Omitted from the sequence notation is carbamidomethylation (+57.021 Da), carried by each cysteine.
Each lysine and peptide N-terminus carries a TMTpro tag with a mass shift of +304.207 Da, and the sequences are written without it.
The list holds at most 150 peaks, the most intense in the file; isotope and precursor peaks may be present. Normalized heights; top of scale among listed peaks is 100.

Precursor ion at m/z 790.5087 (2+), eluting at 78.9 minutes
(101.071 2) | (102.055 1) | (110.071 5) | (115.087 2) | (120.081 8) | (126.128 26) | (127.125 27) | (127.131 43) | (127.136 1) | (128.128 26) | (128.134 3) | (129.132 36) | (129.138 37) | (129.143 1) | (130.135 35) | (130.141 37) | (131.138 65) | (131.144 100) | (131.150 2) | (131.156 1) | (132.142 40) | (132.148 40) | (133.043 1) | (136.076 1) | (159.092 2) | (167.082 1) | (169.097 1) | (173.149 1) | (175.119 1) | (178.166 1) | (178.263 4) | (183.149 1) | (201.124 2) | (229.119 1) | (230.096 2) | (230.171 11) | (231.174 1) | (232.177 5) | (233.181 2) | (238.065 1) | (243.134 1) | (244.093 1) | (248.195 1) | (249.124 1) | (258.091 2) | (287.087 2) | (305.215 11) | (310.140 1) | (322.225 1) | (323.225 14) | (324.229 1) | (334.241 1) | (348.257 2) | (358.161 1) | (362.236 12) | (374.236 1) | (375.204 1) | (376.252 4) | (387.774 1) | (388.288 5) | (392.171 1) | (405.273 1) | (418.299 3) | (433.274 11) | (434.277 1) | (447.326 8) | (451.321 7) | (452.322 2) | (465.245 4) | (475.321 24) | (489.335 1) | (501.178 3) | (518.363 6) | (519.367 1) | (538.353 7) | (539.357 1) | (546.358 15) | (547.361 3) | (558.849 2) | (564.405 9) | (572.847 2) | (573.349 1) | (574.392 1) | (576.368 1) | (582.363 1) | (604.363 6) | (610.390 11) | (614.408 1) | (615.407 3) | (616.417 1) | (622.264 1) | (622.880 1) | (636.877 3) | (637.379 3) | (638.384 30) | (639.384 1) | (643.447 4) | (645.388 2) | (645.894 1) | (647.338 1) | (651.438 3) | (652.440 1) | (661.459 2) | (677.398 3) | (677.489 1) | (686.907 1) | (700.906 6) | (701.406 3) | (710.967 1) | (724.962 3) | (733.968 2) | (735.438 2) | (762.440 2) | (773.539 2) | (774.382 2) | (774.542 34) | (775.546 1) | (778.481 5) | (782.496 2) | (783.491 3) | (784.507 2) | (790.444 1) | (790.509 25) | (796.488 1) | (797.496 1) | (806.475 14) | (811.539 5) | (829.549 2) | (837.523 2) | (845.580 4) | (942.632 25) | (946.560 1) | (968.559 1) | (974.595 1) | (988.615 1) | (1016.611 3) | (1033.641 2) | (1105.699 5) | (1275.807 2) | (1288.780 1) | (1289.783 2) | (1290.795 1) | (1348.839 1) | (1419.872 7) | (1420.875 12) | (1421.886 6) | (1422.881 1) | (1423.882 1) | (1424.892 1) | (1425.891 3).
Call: GIWELLLK, fairly high, 90%
Modifications: only the fixed ones | Molecular formula: C64[13C]14H128N12[15N]4O17 | Calculated mass: 1578.9994 Da | Bonds covered: 5 of 7 | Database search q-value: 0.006 | Precursor neutral mass: 1579.003 Da | Residues the ladder does not order: W3-L5
Fragment assignments: 131.144 reporter ion; 131.138 reporter ion; 127.131 reporter ion; 132.142 reporter ion; 132.148 reporter ion; 129.138 reporter ion; 130.141 reporter ion; 129.132 reporter ion; 130.135 reporter ion; 127.125 reporter ion; 126.128 reporter ion; 128.128 reporter ion; 790.509 precursor++; 475.321 b2+; 362.236 b1+; 305.215 cleaved tag; 564.405 y2+; 447.326 a2+; 451.321 y1+; 1105.699 y6+; 128.134 reporter ion; 1016.611 b6+; 159.092 imm W; 131.150 reporter ion; 452.322 y1+ isotope; 677.489 y3+; 988.615 a6+; 129.143 reporter ion; 127.136 reporter ion; 102.055 imm E; 334.241 a1+

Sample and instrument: The origin of the sample is Mus musculus. Sample conditions: material: heart. The digesting enzyme was trypsin. MS/MS on Orbitrap Fusion Lumos, fragmentation by HCD.